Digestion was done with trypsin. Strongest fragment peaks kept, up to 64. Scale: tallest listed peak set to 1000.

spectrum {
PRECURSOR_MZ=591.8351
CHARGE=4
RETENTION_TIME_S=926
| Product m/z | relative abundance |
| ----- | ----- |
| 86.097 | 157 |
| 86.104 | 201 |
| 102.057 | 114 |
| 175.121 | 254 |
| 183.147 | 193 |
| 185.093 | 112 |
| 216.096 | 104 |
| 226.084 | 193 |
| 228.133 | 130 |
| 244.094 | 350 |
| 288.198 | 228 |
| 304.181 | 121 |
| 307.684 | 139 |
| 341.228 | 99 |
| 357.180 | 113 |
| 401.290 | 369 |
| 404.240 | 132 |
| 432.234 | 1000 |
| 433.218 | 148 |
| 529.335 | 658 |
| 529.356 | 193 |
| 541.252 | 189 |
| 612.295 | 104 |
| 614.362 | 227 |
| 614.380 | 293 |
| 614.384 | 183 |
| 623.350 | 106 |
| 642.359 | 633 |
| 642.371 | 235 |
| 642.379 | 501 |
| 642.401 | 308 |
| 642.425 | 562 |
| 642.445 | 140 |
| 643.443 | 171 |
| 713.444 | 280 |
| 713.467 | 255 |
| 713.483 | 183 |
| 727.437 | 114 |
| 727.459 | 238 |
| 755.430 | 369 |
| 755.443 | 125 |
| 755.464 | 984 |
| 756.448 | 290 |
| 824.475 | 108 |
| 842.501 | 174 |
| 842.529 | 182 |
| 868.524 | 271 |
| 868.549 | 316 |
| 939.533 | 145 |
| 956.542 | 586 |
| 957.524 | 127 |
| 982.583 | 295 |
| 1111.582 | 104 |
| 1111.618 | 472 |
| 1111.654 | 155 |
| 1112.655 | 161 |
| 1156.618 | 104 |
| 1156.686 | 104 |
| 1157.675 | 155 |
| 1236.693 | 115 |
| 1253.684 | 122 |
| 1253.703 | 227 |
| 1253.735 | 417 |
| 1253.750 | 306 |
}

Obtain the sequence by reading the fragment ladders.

The 4+ precursor ion, m/z 591.8351, has neutral mass 2363.311 Da.

y-ion ladder, read starting at the C-terminus, from H2O plus a proton (19.018):
y1 175.121: +156.103 = R
y2 288.198: +113.077 = L/I
y3 401.290: +113.092 = L/I
y4 529.356: +128.066 = Q
y5 642.425: +113.069 = L/I
y6 713.467: +71.042 = A
y7 842.501: +129.034 = E
y8 956.542: +114.041 = N
Going from the last y ion to the whole peptide (MH+): 1407.78 = a gap, not read here

Reading from the N-terminal end, the b series starts at a proton (1.007):
b2 304.181: +303.174 = a gap that may be F + R (this step gives no order)
b3 432.234: +128.053 = Q
b5 642.371: +210.137 = a gap that may be L/I + P (this step gives no order)
b6 755.464: +113.093 = L/I
b7 868.549: +113.085 = L/I
b8 982.583: +114.034 = N
b9 1111.618: +129.035 = E

Given the precursor mass, the b ion at 1111.618 and the y ion at 956.542 break bonds that are 297.17 apart: a gap, not read here

Putting the steps together: [gap 303.174]Q[gap 210.137]LLNE[gap 297.17]NEALQLLR. This is not a full sequence. Read L as L or I.

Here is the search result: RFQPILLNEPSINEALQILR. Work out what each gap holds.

Gap 303.174 -> RF (303.170)
Gap 210.137 -> PI (210.137)
Gap 297.17 -> PSI (297.169)
Peptide mass: 2363.333 Da (calculated).

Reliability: 99%
Fragment ions: {"y1": 175.12, "y2": 288.20, "y3": 401.29, "y4": 529.36, "y5": 642.43, "y6": 713.47, "y7": 842.50, "y8": 956.54, "y10": 1156.69, "y11": 1253.74, "b2": 304.18, "b3": 432.23, "b5": 642.37, "b6": 755.46, "b7": 868.55, "b8": 982.58, "b9": 1111.62, "y8-NH3": 939.53, "y11-NH3": 1236.69, "a3": 404.24, "a5": 614.38, "a6": 727.46, "internal PS": 185.09, "internal NE-CO": 216.10, "internal NE-H2O": 226.08, "internal LN": 228.13, "internal NE": 244.09, "internal PSINEA": 612.30, "imm L/I": 86.10}